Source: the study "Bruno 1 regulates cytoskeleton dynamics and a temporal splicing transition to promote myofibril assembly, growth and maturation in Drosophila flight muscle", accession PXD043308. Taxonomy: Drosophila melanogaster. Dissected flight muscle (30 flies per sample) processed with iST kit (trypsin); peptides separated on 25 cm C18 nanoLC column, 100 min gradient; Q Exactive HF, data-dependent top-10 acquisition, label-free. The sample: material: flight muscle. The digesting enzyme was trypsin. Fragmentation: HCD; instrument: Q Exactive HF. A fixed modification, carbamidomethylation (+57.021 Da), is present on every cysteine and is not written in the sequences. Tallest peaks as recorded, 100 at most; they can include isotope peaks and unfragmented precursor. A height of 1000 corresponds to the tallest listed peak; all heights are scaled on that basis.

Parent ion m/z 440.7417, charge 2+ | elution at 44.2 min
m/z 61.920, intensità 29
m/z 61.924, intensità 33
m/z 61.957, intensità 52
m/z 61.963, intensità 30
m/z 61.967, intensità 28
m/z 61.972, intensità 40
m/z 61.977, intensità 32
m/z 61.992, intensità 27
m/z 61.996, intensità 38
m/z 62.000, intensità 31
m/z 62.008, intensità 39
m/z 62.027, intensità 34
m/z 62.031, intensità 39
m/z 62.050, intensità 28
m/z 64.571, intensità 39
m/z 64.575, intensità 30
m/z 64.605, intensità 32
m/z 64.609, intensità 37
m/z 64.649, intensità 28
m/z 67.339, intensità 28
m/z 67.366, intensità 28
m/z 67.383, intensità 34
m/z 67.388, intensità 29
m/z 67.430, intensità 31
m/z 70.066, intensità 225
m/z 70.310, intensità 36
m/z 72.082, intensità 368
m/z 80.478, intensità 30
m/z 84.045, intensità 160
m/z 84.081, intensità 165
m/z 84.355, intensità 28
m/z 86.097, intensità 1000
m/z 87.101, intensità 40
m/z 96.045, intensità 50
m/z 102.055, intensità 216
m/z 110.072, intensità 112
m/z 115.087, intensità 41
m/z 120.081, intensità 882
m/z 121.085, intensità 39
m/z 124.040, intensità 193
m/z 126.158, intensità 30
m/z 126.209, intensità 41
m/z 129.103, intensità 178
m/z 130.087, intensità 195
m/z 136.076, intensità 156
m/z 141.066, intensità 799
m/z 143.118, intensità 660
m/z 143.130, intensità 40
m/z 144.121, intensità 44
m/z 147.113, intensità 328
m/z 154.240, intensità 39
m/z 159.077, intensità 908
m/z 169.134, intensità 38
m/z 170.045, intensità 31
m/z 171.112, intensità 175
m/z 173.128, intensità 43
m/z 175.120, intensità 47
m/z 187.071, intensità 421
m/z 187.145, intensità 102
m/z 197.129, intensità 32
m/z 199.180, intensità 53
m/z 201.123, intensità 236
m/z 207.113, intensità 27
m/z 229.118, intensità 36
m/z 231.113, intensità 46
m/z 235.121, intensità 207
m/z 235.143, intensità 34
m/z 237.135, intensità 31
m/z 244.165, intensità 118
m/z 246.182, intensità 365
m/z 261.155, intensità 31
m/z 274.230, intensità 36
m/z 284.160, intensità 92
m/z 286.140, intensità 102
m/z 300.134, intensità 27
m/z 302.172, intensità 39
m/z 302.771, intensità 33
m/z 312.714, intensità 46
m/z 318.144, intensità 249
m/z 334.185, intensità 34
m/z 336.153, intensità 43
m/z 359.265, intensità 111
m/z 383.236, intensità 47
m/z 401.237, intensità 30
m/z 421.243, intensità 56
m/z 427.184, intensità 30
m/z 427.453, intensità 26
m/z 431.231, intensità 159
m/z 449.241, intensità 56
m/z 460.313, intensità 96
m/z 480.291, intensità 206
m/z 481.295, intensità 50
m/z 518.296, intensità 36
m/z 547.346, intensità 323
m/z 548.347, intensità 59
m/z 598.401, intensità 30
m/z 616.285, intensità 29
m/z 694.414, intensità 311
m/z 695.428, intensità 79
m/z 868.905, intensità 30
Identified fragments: y1 +K (147.113), y2 +V (246.182), y3 +I (359.265), y4 +T (460.313), y5 +S (547.346), y6 +F (694.414), b2 +GE (187.071), y1-H2O (129.103), y1-NH3 (130.087), a2 (159.077), internal STI-H2O (284.160), internal STI (302.172), internal FST-H2O (318.144), internal FST (336.153), internal STIV (401.237), internal FSTI (449.241), V immonium (72.082), E-H2O immonium (84.045), K-NH3 immonium (84.081), L/I immonium (86.097), E immonium (102.055), F immonium (120.081), L/I immonium isotope (87.101), F immonium isotope (121.085), y5 isotope (548.347)
Best hit: GEFSTIVK, 99%
Share of listed intensity explained: 54%
Backbone bonds with an ion: 6 of 7
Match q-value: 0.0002
Protein: Protein Obscurin (Obsc, A8DYP0)
Position in protein: 3906-3913
Species: Drosophila melanogaster